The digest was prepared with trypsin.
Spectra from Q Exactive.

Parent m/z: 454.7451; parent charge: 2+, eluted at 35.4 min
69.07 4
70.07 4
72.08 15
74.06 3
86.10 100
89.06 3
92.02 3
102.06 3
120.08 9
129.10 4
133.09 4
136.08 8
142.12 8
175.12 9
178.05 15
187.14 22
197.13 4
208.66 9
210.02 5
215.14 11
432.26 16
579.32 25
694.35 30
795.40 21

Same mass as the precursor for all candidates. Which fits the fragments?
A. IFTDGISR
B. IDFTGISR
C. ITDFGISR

Final answer: C, ITDFGISR. Ion types: b and y; matched: 3 for A, 3 for B and 6 for C.

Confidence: confident
Explained peaks: 74.06 (imm T), 86.10 (imm L/I), 120.08 (imm F), 175.12 (y1), 187.14 (a2), 197.13 (b2-18), 215.14 (b2), 432.26 (y4), 579.32 (y5), 694.35 (y6), 795.40 (y7)